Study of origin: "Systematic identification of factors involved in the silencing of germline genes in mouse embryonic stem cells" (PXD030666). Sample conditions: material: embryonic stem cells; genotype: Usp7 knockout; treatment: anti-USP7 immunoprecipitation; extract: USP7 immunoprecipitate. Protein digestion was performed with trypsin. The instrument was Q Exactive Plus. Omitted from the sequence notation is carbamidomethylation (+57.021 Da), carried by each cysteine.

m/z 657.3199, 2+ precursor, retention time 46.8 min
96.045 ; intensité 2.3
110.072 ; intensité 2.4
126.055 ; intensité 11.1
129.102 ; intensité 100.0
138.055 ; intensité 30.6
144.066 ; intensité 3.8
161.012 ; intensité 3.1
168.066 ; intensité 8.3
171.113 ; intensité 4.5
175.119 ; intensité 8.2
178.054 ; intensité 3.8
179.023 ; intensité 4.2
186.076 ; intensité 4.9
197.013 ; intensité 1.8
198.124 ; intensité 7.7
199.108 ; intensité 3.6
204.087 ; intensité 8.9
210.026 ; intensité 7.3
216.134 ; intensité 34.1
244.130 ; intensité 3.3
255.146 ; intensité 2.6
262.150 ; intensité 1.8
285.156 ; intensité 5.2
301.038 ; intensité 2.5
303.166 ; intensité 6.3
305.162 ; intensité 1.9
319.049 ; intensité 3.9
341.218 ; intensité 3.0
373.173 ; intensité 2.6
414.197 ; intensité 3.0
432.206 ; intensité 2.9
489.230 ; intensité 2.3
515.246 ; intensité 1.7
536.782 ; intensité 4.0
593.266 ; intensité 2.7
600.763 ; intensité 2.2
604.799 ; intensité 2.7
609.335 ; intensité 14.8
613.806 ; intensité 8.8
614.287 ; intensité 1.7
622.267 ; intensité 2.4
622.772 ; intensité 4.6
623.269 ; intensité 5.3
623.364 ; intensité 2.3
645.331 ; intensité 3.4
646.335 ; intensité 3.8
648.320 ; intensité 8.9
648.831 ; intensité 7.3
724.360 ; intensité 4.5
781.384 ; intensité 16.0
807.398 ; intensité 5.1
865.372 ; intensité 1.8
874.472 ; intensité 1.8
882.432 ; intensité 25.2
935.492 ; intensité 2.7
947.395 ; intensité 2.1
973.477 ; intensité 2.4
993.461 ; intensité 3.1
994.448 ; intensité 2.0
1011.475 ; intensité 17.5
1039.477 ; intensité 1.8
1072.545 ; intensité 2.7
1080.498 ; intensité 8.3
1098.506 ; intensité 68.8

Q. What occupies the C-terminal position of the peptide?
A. Arginine, i.e. R.

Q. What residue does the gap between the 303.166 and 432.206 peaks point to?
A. Observed 129.040, residue mass 129.043, matched to glutamate (E).

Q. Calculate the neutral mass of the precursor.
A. The calculation (m/z − 1.00728) × 2 returns 1312.625 Da.

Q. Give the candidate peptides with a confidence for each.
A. SKSETGDSSIFR
Match confidence: high, 99%
Close rivals: none found

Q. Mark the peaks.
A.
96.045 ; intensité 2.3 unknown
110.072 ; intensité 2.4 unknown
126.055 ; intensité 11.1 unknown
129.102 ; intensité 100.0 unknown
138.055 ; intensité 30.6 unknown
144.066 ; intensité 3.8 unknown
161.012 ; intensité 3.1 unknown
168.066 ; intensité 8.3 unknown
171.113 ; intensité 4.5 unknown
175.119 ; intensité 8.2 y1
178.054 ; intensité 3.8 unknown
179.023 ; intensité 4.2 unknown
186.076 ; intensité 4.9 unknown
197.013 ; intensité 1.8 unknown
198.124 ; intensité 7.7 b2-H2O
199.108 ; intensité 3.6 b2-NH3
204.087 ; intensité 8.9 unknown
210.026 ; intensité 7.3 unknown
216.134 ; intensité 34.1 b2
244.130 ; intensité 3.3 unknown
255.146 ; intensité 2.6 unknown
262.150 ; intensité 1.8 unknown
285.156 ; intensité 5.2 b3-H2O
301.038 ; intensité 2.5 unknown
303.166 ; intensité 6.3 b3
305.162 ; intensité 1.9 y2-NH3
319.049 ; intensité 3.9 unknown
341.218 ; intensité 3.0 unknown
373.173 ; intensité 2.6 unknown
414.197 ; intensité 3.0 b4-H2O
432.206 ; intensité 2.9 b4
489.230 ; intensité 2.3 unknown
515.246 ; intensité 1.7 b5-H2O
536.782 ; intensité 4.0 unknown
593.266 ; intensité 2.7 unknown
600.763 ; intensité 2.2 unknown
604.799 ; intensité 2.7 y11-H2O++
609.335 ; intensité 14.8 y5
613.806 ; intensité 8.8 y11++
614.287 ; intensité 1.7 unknown
622.267 ; intensité 2.4 unknown
622.772 ; intensité 4.6 unknown
623.269 ; intensité 5.3 unknown
623.364 ; intensité 2.3 unknown
645.331 ; intensité 3.4 unknown
646.335 ; intensité 3.8 unknown
648.320 ; intensité 8.9 prec-H2O++
648.831 ; intensité 7.3 unknown
724.360 ; intensité 4.5 y6
781.384 ; intensité 16.0 y7
807.398 ; intensité 5.1 unknown
865.372 ; intensité 1.8 unknown
874.472 ; intensité 1.8 unknown
882.432 ; intensité 25.2 y8
935.492 ; intensité 2.7 unknown
947.395 ; intensité 2.1 unknown
973.477 ; intensité 2.4 unknown
993.461 ; intensité 3.1 y9-H2O
994.448 ; intensité 2.0 y9-NH3
1011.475 ; intensité 17.5 y9
1039.477 ; intensité 1.8 unknown
1072.545 ; intensité 2.7 unknown
1080.498 ; intensité 8.3 y10-H2O
1098.506 ; intensité 68.8 y10